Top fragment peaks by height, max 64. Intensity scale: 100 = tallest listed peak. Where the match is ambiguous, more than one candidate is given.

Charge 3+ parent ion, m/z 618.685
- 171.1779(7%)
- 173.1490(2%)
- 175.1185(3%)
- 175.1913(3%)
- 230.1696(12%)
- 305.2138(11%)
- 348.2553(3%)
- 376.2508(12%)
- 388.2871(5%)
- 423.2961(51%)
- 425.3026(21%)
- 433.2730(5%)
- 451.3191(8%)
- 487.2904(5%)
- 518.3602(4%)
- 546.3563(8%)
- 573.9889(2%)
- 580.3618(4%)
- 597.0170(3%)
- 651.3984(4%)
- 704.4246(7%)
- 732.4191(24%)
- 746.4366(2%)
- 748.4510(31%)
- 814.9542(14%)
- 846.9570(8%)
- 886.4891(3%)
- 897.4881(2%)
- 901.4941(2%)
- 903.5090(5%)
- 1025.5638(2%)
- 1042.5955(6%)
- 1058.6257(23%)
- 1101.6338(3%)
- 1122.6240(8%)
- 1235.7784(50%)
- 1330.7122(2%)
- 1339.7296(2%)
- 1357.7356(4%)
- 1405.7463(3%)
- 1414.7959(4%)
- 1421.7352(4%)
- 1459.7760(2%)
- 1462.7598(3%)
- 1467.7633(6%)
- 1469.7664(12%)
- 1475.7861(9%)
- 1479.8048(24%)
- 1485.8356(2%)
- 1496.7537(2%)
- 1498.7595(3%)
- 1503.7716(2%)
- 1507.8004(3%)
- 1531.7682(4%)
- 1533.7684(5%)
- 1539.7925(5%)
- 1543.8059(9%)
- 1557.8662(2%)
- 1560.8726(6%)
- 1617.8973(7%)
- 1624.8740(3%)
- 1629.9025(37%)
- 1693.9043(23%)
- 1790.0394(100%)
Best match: [TMTpro]-AGLADM[Oxidation]ARPAEK[TMTpro] (0.95)
Formula: C67[13C]14H138N18[15N]4O24S
Share of listed intensity explained: 25%
Cleavages seen: 8 of 11
From protein: Mitochondrial pyruvate carrier 2 (Mpc2, Q9D023)
Order not shown by the fragments: A4-D5, M6-R8
Labelled peaks:
- 171.1779(7%) (none)
- 173.1490(2%) (none)
- 175.1185(3%) (none)
- 175.1913(3%) (none)
- 230.1696(12%) (none)
- 305.2138(11%) (whole tag)
- 348.2553(3%) (a1)
- 376.2508(12%) (b1)
- 388.2871(5%) (none)
- 423.2961(51%) (none)
- 425.3026(21%) (none)
- 433.2730(5%) (b2)
- 451.3191(8%) (y1)
- 487.2904(5%) (none)
- 518.3602(4%) (a3)
- 546.3563(8%) (b3)
- 573.9889(2%) (none)
- 580.3618(4%) (y2)
- 597.0170(3%) (none)
- 651.3984(4%) (y3)
- 704.4246(7%) (a5)
- 732.4191(24%) (b5)
- 746.4366(2%) (none)
- 748.4510(31%) (y4)
- 814.9542(14%) (none)
- 846.9570(8%) (none)
- 886.4891(3%) (b7-CH4SO)
- 897.4881(2%) (none)
- 901.4941(2%) (none)
- 903.5090(5%) (none)
- 1025.5638(2%) (none)
- 1042.5955(6%) (b8-CH4SO)
- 1058.6257(23%) (y7-CH4SO)
- 1101.6338(3%) (none)
- 1122.6240(8%) (y7)
- 1235.7784(50%) (none)
- 1330.7122(2%) (none)
- 1339.7296(2%) (b11-CH4SO)
- 1357.7356(4%) (none)
- 1405.7463(3%) (none)
- 1414.7959(4%) (y11-CH4SO)
- 1421.7352(4%) (none)
- 1459.7760(2%) (none)
- 1462.7598(3%) (none)
- 1467.7633(6%) (none)
- 1469.7664(12%) (none)
- 1475.7861(9%) (none)
- 1479.8048(24%) (none)
- 1485.8356(2%) (none)
- 1496.7537(2%) (none)
- 1498.7595(3%) (none)
- 1503.7716(2%) (none)
- 1507.8004(3%) (none)
- 1531.7682(4%) (none)
- 1533.7684(5%) (none)
- 1539.7925(5%) (none)
- 1543.8059(9%) (none)
- 1557.8662(2%) (none)
- 1560.8726(6%) (none)
- 1617.8973(7%) (none)
- 1624.8740(3%) (none)
- 1629.9025(37%) (none)
- 1693.9043(23%) (none)
- 1790.0394(100%) (none)

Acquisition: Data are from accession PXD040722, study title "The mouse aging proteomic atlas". Organism(s): Mus musculus. Sample details: strain: C57BL/6J; genotype: wild type; mixed in run: ages 6, 15, 24 and 30 months. The digestion used trypsin. The mass spectrometer was Orbitrap Fusion Lumos.